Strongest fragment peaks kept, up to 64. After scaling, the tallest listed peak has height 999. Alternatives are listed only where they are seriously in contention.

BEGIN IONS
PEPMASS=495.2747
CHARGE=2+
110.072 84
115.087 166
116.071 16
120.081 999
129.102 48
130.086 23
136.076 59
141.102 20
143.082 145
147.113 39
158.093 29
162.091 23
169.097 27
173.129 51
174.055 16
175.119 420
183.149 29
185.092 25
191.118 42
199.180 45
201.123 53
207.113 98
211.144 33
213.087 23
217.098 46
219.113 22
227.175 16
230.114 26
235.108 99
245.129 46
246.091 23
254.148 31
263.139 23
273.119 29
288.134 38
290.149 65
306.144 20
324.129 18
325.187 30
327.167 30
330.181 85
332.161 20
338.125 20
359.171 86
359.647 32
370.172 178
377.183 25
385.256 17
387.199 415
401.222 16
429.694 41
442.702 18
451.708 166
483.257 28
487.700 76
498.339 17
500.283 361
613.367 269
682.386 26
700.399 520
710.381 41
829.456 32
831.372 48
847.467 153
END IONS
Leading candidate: AAFSIIPDR
Conf.: very strong, 99%
Precursor mass error: +0.7 ppm | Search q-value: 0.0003 | Measured neutral mass: 988.535 Da | Residues whose order the peaks leave open: none
Peak identities: {"a2+": 115.087, "imm F": 120.081, "b2+": 143.082, "y1-NH3+": 158.093, "int. SI-CO": 173.129, "y1+": 175.119, "int. IP-CO": 183.149, "int. PD-CO": 185.092, "int. AF-CO": 191.118, "int. II-CO": 199.180, "int. SI": 201.123, "int. FS-CO": 207.113, "int. IP": 211.144, "int. PD": 213.087, "int. FS-H2O": 217.098, "int. AF": 219.113, "int. II": 227.175, "int. FS": 235.108, "y2-NH3+": 273.119, "int. AFS-H2O": 288.134, "b3+": 290.149, "int. AFS": 306.144, "b4-H2O+": 359.171, "y3-NH3+": 370.172, "b4+": 377.183, "y3+": 387.199, "y4-NH3+": 483.257, "y4+": 500.283, "y5+": 613.367, "b7-H2O+": 682.386, "b7+": 700.399, "y7-H2O+": 829.456, "y7+": 847.467}

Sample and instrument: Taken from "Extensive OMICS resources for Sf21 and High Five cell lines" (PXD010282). Organisms in this study: Spodoptera frugiperda and Trichoplusia ni. The sample: strain: Sf21; material: cells; extract: tryptic peptides, high pH reversed-phase prefractionated; method: MaxQuant Andromeda peak list, HCD FTMS. Digestion: trypsin. Where isotope peaks gave a fragment's charge, it was converted to its singly charged m/z.